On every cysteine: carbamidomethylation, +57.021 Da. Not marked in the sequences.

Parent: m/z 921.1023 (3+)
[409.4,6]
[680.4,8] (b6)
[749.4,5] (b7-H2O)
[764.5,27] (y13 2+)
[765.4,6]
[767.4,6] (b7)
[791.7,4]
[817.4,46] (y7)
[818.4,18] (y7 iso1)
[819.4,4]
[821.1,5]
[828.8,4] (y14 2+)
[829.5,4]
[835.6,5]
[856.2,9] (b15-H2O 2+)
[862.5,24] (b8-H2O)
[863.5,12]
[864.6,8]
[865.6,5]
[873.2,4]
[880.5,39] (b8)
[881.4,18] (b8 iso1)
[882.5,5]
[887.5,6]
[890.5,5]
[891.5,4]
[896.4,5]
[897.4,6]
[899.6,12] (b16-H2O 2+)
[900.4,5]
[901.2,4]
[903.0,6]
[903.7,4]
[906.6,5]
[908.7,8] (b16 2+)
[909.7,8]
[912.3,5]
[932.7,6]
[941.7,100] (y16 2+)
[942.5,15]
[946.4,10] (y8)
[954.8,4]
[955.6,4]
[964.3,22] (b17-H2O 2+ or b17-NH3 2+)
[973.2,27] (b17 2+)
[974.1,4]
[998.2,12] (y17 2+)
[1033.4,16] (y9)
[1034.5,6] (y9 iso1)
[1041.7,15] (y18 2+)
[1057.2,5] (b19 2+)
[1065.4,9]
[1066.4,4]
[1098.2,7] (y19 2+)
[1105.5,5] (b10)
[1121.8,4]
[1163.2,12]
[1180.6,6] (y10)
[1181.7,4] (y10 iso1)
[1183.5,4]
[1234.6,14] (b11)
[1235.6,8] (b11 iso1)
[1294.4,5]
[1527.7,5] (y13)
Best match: NHN[Deamidated]SLLSLPQEPYSFSEPAQQAM[Oxidation]R, 55%; alternatively N[Deamidated]HNSLLSLPQEPYSFSEPAQQAM[Oxidation]R, 35%

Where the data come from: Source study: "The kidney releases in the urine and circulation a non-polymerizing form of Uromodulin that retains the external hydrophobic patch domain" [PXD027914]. Sample origin: Homo sapiens. Sample conditions: method: Orbitrap Fusion Lumos, trypsin digest, CID. The protease used was trypsin. Fragment ions were generated by CID. Low-resolution MS/MS; allow 0.5 m/z on fragment masses.